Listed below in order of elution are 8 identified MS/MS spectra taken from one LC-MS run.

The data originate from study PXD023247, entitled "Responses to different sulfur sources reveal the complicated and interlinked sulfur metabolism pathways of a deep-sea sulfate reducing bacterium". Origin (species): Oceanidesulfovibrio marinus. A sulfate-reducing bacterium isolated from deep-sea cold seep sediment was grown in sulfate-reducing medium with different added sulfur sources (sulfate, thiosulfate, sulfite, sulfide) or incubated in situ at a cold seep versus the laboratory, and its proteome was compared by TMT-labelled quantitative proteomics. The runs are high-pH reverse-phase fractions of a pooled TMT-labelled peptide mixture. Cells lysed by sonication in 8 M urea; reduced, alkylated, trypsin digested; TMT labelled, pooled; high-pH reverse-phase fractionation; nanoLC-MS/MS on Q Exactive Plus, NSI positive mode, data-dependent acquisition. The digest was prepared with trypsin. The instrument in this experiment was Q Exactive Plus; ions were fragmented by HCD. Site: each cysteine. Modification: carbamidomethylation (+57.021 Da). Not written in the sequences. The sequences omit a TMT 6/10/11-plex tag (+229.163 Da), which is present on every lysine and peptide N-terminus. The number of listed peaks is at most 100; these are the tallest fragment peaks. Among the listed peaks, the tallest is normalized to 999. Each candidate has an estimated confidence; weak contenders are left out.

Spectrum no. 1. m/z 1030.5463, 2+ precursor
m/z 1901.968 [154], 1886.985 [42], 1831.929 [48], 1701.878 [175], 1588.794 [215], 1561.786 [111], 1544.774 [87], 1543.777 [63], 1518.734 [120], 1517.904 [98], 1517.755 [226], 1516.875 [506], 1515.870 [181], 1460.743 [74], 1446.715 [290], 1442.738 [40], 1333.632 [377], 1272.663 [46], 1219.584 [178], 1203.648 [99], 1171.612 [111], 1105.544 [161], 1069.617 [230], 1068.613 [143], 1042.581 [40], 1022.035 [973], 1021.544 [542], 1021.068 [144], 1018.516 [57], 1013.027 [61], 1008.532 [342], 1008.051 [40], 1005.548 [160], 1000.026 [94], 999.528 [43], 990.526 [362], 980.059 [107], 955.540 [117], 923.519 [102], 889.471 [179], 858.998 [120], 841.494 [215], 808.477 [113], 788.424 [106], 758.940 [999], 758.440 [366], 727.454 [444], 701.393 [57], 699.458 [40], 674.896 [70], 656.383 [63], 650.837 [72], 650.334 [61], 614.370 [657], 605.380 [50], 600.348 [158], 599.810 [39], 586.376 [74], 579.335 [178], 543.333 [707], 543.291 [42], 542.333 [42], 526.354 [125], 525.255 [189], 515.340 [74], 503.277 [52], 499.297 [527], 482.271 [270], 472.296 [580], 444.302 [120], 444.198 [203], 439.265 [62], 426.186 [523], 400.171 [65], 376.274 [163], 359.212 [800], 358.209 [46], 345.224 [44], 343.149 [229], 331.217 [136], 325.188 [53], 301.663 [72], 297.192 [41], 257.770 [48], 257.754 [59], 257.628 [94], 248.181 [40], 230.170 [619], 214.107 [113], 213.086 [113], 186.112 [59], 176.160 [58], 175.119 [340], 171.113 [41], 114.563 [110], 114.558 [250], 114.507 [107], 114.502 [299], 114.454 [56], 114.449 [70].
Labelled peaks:
| m/z | ion |
|---|---|
| 175.119 | y1 +R |
| 345.224 | y3 +GI |
| 499.297 | y5 +PG |
| 600.348 | y6 +T |
| 701.393 | y7 +T |
| 788.424 | y8 +S |
| 889.471 | y9 +T |
| 1018.516 | y10 +E |
| 1105.544 | y11 +S |
| 1219.584 | y12 +N |
| 1333.632 | y13 +N |
| 1446.715 | y14 +L |
| 1517.755 | y15 +A |
| 1588.794 | y16 +A |
| 1701.878 | y17 +L |
| 359.212 | b1 +E |
| 472.296 | b2 +L |
| 543.333 | b3 +A |
| 614.370 | b4 +A |
| 727.454 | b5 +L |
| 841.494 | b6 +N |
| 955.540 | b7 +N |
| 1042.581 | b8 +S |
| 1171.612 | b9 +E |
| 1272.663 | b10 +T |
| 1460.743 | b12 +ST |
| 1561.786 | b13 +T |
| 482.271 | y5-17 |
| 1442.738 | b12-18 |
| 1543.777 | b13-18 |
| 1544.774 | b13-17 |
| 331.217 | a1 |
| 444.302 | a2 |
| 515.340 | a3 |
| 586.376 | a4 |
| 699.458 | a5 |
| 1021.544 | precursor-18^2 |
| 1022.035 | precursor-17^2 |
| 171.113 | int(GI) |
| 325.188 | int(PGGI) |
| 230.170 | whole tag |
Top hit: ELAALNNSETSTTPGGIR 99%
Elemental formula: C83[13C]4H147N24[15N]O32
Calculated mass: 2059.0749 Da
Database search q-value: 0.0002

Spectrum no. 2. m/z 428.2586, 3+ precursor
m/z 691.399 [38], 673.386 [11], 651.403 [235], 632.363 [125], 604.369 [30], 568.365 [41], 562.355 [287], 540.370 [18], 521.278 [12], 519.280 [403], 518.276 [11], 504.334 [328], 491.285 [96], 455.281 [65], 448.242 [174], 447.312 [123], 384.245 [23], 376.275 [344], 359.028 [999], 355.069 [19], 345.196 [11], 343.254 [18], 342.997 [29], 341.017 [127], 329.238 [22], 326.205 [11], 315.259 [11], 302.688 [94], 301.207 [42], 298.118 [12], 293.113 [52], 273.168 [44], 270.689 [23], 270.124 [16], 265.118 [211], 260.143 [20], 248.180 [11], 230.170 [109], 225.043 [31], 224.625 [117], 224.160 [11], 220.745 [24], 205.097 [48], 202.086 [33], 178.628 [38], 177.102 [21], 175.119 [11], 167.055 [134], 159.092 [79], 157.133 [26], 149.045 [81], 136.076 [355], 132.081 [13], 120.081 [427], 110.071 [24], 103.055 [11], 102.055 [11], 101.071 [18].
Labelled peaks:
| m/z | ion |
|---|---|
| 376.275 | y1 +K |
| 447.312 | y2 +A |
| 224.160 | y2^2 |
| 504.334 | y3 +G |
| 651.403 | y4 +F |
| 326.205 | y4^2 |
| 301.207 | b1 +A |
| 448.242 | b2 +M[Oxidation] |
| 519.280 | b3 +A |
| 632.363 | b4 +I |
| 384.245 | b2-64 |
| 455.281 | b3-64 |
| 568.365 | b4-64 |
| 491.285 | a3 |
| 604.369 | a4 |
| 177.102 | int(FG-28) |
| 205.097 | int(FG) |
| 120.081 | imm(F) |
| 230.170 | whole tag |
Top hit: AM[Oxidation]AIFGAK 99%
Elemental formula: C53[13C]8H101N11[15N]2O14S
Calculated mass: 1281.7521 Da
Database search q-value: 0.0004
Organism: Oceanidesulfovibrio marinus

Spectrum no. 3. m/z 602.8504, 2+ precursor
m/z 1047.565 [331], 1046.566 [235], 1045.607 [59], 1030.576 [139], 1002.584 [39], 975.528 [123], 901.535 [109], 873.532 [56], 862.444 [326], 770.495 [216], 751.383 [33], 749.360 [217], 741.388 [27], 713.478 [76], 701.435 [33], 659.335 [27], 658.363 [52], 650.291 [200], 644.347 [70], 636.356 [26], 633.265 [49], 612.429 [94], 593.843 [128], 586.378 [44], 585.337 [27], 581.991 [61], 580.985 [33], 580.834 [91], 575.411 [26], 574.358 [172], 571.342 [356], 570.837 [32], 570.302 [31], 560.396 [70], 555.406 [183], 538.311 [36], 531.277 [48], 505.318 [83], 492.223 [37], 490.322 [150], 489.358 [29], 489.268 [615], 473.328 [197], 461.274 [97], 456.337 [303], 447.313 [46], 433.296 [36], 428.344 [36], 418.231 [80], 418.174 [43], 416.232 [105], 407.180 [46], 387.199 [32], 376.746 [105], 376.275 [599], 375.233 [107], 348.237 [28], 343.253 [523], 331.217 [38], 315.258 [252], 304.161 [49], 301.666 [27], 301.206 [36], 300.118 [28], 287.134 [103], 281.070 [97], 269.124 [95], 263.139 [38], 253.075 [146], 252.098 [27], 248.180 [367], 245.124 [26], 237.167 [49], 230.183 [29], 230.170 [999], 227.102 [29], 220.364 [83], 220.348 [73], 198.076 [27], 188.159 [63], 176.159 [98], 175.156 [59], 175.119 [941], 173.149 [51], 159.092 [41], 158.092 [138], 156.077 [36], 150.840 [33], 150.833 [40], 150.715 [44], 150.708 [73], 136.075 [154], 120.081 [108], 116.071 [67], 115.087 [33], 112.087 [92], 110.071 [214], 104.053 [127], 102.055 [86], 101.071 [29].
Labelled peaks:
| m/z | ion |
|---|---|
| 175.119 | y1 +R |
| 304.161 | y2 +E |
| 492.223 | y4 +GM |
| 650.291 | y6 +GT |
| 749.360 | y7 +V |
| 862.444 | y8 +L |
| 343.253 | b1 +L |
| 456.337 | b2 +L |
| 555.406 | b3 +V |
| 612.429 | b4 +G |
| 713.478 | b5 +T |
| 770.495 | b6 +G |
| 901.535 | b7 +M |
| 1030.576 | b8 +E |
| 158.092 | y1-17 |
| 287.134 | y2-17 |
| 418.174 | y3-17 |
| 633.265 | y6-17 |
| 315.258 | a1 |
| 428.344 | a2 |
| 1002.584 | a8 |
| 593.843 | precursor-18^2 |
| 102.055 | imm(E) |
| 104.053 | imm(M) |
| 112.087 | imm(R-17) |
| 230.170 | whole tag |
Top hit: LLVGTGMER 99%
Elemental formula: C49[13C]4H94N13[15N]O15S
Calculated mass: 1203.6848 Da
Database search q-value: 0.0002
Organism: Oceanidesulfovibrio marinus

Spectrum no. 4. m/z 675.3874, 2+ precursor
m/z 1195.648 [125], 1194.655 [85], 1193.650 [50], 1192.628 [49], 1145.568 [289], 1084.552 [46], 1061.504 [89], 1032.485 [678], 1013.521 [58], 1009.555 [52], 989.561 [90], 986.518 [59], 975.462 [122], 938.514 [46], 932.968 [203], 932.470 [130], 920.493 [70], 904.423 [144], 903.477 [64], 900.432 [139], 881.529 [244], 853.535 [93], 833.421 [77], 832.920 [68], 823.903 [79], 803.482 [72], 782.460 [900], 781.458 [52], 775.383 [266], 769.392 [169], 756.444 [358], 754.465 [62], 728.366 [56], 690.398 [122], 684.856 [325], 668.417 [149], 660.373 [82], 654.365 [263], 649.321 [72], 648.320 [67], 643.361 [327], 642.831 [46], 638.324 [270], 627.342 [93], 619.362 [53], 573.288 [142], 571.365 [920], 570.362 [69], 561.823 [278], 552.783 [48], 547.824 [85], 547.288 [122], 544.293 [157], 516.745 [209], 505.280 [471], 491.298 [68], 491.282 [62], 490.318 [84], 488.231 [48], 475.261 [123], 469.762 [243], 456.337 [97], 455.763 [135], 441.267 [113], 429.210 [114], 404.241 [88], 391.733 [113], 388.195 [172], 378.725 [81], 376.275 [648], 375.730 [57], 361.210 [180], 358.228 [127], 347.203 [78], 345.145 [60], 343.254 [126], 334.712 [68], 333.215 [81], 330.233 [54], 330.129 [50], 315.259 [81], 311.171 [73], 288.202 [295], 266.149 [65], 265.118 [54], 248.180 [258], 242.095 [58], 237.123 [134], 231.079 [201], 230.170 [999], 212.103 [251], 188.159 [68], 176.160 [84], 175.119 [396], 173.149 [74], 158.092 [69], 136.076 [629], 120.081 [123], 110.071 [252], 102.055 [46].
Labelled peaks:
| m/z | ion |
|---|---|
| 376.275 | y1 +K |
| 490.318 | y2 +N |
| 619.362 | y3 +E |
| 690.398 | y4 +A |
| 803.482 | y5 +L |
| 989.561 | y6 +W |
| 361.210 | b1 +M |
| 547.288 | b2 +W |
| 660.373 | b3 +L |
| 333.215 | a1 |
| 102.055 | imm(E) |
| 230.170 | whole tag |
Top hit: MWLAENK 90%
Elemental formula: C56[13C]8H102N12[15N]2O15S
Calculated mass: 1348.7579 Da
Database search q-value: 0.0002
Organism: Oceanidesulfovibrio marinus
Likely also present: ILDPNVLGAEHYQTAR, charge 3, m/z 676.04; its peaks: y1 175.119, y3 347.203, b2 456.337, y4 475.261, b3 571.365, y5 638.324, b4 668.417, y6 775.383, b5 782.460, b6 881.529, y7 904.423, y8 975.462, y9 1032.485, y10 1145.568

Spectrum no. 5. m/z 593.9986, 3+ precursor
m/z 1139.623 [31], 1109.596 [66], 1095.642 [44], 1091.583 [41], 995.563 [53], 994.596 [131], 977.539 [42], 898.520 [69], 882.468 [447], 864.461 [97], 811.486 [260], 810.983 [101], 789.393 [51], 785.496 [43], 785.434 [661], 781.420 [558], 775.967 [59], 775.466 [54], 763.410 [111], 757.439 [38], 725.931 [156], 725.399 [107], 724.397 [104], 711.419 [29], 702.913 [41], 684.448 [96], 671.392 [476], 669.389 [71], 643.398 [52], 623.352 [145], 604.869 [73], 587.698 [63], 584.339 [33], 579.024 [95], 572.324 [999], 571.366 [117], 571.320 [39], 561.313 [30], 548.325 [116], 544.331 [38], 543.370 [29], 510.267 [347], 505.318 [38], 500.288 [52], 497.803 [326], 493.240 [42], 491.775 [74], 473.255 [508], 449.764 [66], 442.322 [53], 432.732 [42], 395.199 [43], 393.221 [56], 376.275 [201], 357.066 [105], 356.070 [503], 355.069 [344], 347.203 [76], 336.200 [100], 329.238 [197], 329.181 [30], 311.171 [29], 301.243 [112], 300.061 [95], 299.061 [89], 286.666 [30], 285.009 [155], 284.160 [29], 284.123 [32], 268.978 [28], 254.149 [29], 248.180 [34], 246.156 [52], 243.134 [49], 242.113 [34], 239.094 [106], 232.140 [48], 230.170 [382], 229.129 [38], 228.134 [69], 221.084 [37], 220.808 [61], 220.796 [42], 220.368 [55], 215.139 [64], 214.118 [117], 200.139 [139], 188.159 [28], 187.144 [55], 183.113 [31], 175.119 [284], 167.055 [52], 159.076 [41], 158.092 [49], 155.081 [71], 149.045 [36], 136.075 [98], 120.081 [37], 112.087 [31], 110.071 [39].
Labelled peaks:
| m/z | ion |
|---|---|
| 175.119 | y1 +R |
| 246.156 | y2 +A |
| 347.203 | y3 +T |
| 510.267 | y4 +Y |
| 623.352 | y5 +I |
| 724.397 | y6 +T |
| 781.420 | y7 +G |
| 882.468 | y8 +T |
| 1109.596 | y10 +NL |
| 473.255 | b3 +AGD |
| 572.324 | b4 +V |
| 671.392 | b5 +V |
| 785.434 | b6 +N |
| 898.520 | b7 +L |
| 158.092 | y1-17 |
| 229.129 | y2-17 |
| 493.240 | y4-17 |
| 763.410 | y7-18 |
| 864.461 | y8-18 |
| 432.732 | y8-18^2 |
| 977.539 | y9-18 |
| 1091.583 | y10-18 |
| 1139.623 | b10-18 |
| 544.331 | a4 |
| 643.398 | a5 |
| 757.439 | a6 |
| 159.076 | int(TG) |
| 187.144 | int(LT-28) |
| 200.139 | int(NL-28) |
| 214.118 | int(VN) |
| 215.139 | int(LT) |
| 228.134 | int(NL) |
| 311.171 | int(NLT-18) |
| 329.181 | int(NLT) |
| 112.087 | imm(R-17) |
| 136.075 | imm(Y) |
| 230.170 | whole tag |
Top hit: AGDVVNLTGTIYTAR 99%
Elemental formula: C75[13C]4H131N20[15N]O25
Calculated mass: 1778.9730 Da
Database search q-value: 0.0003
Organism: Oceanidesulfovibrio marinus

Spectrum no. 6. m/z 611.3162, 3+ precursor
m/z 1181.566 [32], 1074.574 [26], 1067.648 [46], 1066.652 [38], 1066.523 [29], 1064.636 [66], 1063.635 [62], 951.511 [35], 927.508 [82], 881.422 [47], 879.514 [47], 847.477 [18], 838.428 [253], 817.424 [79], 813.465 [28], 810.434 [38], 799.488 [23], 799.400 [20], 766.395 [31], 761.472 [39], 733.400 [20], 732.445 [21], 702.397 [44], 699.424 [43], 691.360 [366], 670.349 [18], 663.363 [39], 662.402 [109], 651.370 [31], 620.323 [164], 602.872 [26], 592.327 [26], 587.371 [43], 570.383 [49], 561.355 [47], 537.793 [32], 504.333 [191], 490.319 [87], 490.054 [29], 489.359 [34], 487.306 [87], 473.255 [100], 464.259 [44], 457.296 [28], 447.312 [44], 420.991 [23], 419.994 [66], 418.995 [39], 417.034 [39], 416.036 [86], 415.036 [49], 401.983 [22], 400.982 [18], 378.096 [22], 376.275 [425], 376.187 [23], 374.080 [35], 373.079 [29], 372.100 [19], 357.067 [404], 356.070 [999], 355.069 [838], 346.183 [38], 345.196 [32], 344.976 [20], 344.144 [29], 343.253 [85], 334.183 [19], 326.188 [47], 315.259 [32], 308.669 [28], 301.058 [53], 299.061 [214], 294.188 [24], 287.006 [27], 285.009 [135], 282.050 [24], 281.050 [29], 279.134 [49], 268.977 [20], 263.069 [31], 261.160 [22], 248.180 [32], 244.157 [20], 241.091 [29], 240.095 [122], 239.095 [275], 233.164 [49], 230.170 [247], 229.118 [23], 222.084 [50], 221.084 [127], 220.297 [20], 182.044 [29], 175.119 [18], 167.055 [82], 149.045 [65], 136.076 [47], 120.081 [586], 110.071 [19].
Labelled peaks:
| m/z | ion |
|---|---|
| 376.275 | y1 +K |
| 504.333 | y2 +Q |
| 651.370 | y3 +M[Oxidation] |
| 326.188 | y3^2 |
| 766.395 | y4 +D |
| 881.422 | y5 +D |
| 345.196 | b1 +D |
| 473.255 | b2 +Q |
| 620.323 | b3 +F |
| 691.360 | b4 +A |
| 838.428 | b5 +F |
| 951.511 | b6 +L |
| 1181.566 | b8 +DD |
| 487.306 | y2-17 |
| 244.157 | y2-17^2 |
| 587.371 | y3-64 |
| 294.188 | y3-64^2 |
| 702.397 | y4-64 |
| 817.424 | y5-64 |
| 592.327 | a3 |
| 663.363 | a4 |
| 810.434 | a5 |
| 344.144 | int(LDD) |
| 376.187 | int(FLD) |
| 378.096 | int(DDM[Oxidation]) |
| 120.081 | imm(F) |
| 230.170 | whole tag |
Top hit: DQFAFLDDM[Oxidation]QK 99%
Elemental formula: C76[13C]8H128N16[15N]2O25S
Calculated mass: 1830.9228 Da
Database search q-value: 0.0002

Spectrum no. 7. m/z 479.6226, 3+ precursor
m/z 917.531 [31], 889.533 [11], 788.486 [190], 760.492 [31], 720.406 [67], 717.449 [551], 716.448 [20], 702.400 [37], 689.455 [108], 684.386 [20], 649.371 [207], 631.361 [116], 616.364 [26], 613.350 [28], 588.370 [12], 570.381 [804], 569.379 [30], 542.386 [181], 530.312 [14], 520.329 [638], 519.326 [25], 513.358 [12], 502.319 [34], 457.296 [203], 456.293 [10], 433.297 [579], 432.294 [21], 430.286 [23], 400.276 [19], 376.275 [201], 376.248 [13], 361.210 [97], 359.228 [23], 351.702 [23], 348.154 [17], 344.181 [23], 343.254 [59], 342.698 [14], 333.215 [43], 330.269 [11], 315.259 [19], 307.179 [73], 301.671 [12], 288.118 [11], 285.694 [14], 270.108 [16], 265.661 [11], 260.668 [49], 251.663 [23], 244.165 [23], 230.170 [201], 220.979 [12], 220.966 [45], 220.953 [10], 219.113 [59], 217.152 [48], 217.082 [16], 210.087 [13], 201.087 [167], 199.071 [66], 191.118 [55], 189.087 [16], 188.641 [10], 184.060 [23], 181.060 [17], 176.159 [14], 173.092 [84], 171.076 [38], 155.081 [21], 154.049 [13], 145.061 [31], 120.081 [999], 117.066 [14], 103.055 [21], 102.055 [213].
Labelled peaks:
| m/z | ion |
|---|---|
| 376.275 | y1 +K |
| 188.641 | y1^2 |
| 433.297 | y2 +G |
| 217.152 | y2^2 |
| 520.329 | y3 +S |
| 260.668 | y3^2 |
| 649.371 | y4 +E |
| 720.406 | y5 +A |
| 343.254 | b1 +I |
| 400.276 | b2 +G |
| 457.296 | b3 +G |
| 570.381 | b4 +L |
| 717.449 | b5 +F |
| 788.486 | b6 +A |
| 917.531 | b7 +E |
| 502.319 | y3-18 |
| 251.663 | y3-18^2 |
| 631.361 | y4-18 |
| 702.400 | y5-18 |
| 351.702 | y5-18^2 |
| 315.259 | a1 |
| 542.386 | a4 |
| 689.455 | a5 |
| 760.492 | a6 |
| 889.533 | a7 |
| 117.066 | int(SG-28) |
| 145.061 | int(SG) |
| 173.092 | int(AE-28) |
| 189.087 | int(ES-28) |
| 191.118 | int(FA-28) |
| 199.071 | int(ES-18) |
| 201.087 | int(AE) |
| 217.082 | int(ES) |
| 219.113 | int(FA) |
| 270.108 | int(AES-18) |
| 288.118 | int(AES) |
| 348.154 | int(FAE) |
| 102.055 | imm(E) |
| 120.081 | imm(F) |
| 230.170 | whole tag |
Top hit: IGGLFAESGK 99%
Elemental formula: C60[13C]8H111N13[15N]2O18
Calculated mass: 1435.8441 Da
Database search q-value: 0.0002

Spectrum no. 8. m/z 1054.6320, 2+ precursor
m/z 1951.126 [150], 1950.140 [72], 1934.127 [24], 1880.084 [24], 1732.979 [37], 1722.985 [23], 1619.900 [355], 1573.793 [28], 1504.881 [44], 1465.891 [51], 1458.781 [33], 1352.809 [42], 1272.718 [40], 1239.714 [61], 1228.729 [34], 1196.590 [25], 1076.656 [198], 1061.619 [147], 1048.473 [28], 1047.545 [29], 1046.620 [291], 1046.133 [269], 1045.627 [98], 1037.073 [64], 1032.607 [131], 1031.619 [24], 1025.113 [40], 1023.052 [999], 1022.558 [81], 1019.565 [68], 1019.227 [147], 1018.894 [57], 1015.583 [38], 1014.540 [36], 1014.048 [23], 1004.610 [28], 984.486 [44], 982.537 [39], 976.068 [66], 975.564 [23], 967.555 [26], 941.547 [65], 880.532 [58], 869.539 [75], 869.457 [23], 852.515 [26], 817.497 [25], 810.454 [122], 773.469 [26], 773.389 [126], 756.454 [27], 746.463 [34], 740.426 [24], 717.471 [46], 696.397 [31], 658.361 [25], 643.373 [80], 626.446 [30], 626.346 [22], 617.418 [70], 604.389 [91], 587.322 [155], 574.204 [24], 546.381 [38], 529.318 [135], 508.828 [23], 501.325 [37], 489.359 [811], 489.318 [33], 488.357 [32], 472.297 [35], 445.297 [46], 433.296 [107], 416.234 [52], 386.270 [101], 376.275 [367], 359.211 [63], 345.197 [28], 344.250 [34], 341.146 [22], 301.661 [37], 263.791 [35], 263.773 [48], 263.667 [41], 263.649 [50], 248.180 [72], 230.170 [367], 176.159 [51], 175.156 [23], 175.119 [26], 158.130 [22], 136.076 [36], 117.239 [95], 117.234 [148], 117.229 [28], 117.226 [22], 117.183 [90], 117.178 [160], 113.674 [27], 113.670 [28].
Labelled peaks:
| m/z | ion |
|---|---|
| 376.275 | y1 +K |
| 489.359 | y2 +L |
| 604.389 | y3 +D |
| 717.471 | y4 +L |
| 880.532 | y5 +Y |
| 1076.656 | y7 +PV |
| 1239.714 | y8 +Y |
| 1352.809 | y9 +L |
| 1465.891 | y10 +I |
| 1722.985 | y12 +QE |
| 386.270 | b1 +R |
| 643.373 | b3 +QE |
| 756.454 | b4 +I |
| 869.539 | b5 +L |
| 1032.607 | b6 +Y |
| 1228.729 | b8 +PV |
| 696.397 | b9^2 +Y |
| 1504.881 | b10 +L |
| 1619.900 | b11 +D |
| 810.454 | b11^2 |
| 1732.979 | b12 +L |
| 626.346 | b3-17 |
| 852.515 | b5-17 |
| 1015.583 | b6-17 |
| 1004.610 | a6 |
| 1045.627 | precursor-18^2 |
| 1046.133 | precursor-17^2 |
| 136.076 | imm(Y) |
| 230.170 | whole tag |
Top hit: RQEILYPVYLDLK 99%
Elemental formula: C94[13C]8H164N20[15N]2O25
Calculated mass: 2107.2447 Da
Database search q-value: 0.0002
Likely also present: EIDADM[Oxidation]QPFAEALGK, charge 2, m/z 1055.05; its peaks: y2 433.296, b2 472.297, y3 546.381, b3 587.322, y4 617.418, b4 658.361, y5 746.463, b5 773.389, y6 817.497, y8 1061.619